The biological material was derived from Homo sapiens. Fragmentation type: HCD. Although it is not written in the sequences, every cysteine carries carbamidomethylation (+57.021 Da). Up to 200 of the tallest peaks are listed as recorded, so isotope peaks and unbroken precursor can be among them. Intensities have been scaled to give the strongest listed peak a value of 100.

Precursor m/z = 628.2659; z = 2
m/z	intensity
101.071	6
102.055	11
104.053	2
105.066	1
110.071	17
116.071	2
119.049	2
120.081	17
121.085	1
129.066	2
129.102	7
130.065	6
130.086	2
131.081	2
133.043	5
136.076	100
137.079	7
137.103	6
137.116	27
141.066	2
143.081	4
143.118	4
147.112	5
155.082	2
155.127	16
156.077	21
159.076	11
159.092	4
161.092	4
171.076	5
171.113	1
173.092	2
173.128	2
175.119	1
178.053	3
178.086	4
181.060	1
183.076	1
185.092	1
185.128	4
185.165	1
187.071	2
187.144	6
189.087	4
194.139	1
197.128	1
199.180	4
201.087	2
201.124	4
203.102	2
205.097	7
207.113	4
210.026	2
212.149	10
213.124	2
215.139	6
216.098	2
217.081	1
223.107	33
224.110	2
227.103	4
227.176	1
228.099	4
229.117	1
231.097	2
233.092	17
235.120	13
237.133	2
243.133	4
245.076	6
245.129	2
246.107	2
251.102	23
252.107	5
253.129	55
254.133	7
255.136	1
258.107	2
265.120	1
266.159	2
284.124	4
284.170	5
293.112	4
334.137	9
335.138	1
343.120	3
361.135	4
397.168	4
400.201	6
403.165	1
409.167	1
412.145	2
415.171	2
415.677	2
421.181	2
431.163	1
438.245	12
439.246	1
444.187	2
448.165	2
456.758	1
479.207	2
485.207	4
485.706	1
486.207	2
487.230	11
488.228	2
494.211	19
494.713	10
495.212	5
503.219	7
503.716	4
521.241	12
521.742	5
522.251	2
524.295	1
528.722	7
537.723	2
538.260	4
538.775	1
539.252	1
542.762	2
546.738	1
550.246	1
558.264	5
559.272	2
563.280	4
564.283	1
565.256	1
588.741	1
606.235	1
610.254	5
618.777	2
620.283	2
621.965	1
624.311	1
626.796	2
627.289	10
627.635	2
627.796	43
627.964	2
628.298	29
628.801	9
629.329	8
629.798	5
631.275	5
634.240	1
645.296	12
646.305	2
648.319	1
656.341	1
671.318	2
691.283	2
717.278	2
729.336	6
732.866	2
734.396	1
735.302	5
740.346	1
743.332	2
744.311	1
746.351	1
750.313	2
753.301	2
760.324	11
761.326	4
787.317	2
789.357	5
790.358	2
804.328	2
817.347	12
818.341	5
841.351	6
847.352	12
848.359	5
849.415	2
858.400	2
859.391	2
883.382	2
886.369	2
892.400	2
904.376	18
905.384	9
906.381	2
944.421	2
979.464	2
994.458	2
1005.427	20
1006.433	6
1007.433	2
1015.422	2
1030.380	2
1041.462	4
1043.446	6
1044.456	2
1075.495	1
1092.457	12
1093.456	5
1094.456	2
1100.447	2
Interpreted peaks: 156.077 = y1 +H | 253.129 = y2 +P | 400.201 = y3 +F | 487.230 = y4 +S | 558.264 = y5 +A | 645.296 = y6 +S | 760.324 = y7 +D | 847.352 = y8 +S | 904.376 = y9 +G | 1005.427 = y10 +T | 503.219 = y10²⁺ | 1092.457 = y11 +S | 546.738 = y11²⁺ | 251.102 = b2 +YS | 409.167 = b4 +TG | 1100.447 = b11 | 235.120 = y2-H2O | 415.171 = y8-H2O²⁺ | 886.369 = y9-H2O | 494.211 = y10-H2O²⁺ | 537.723 = y11-H2O²⁺ | 233.092 = b2-H2O | 334.137 = b3-H2O | 223.107 = a2 | 131.081 = internal TG-CO | 141.066 = internal TG-H2O | 159.076 = internal TG | 161.092 = internal ST-CO | 171.076 = internal ST-H2O | 189.087 = internal ST | 228.099 = internal STG-H2O | 245.129 = internal FP | 246.107 = internal STG | 361.135 = internal TGSD | 110.071 = Imm-H | 120.081 = Imm-F | 136.076 = Imm-Y | 121.085 = Imm-F iso1 | 137.079 = Imm-Y iso1 | 224.110 = a2 iso1 | 252.107 = b2 iso1 | 254.133 = y2 iso1 | 255.136 = y2 iso2 | 335.138 = b3-H2O iso1 | 415.677 = y8-H2O²⁺ iso1 | 494.713 = y10-H2O²⁺ iso1 | 495.212 = y10-H2O²⁺ iso2 | 503.716 = y10²⁺ iso1 | 559.272 = y5 iso1 | 646.305 = y6 iso1 | 761.326 = y7 iso1 | 848.359 = y8 iso1 | 905.384 = y9 iso1 | 906.381 = y9 iso2 | 1006.433 = y10 iso1 | 1007.433 = y10 iso2 | 1093.456 = y11 iso1 | 1094.456 = y11 iso2
Likeliest peptide: YSTGSDSASFPH, near certain, 99%
Modifications: none
Chemical formula: C54H74N14O21
Calculated mass: 1254.5153 Da
Explained intensity: 51%
Backbone bonds with an ion: 11 of 11
Taxon: Homo sapiens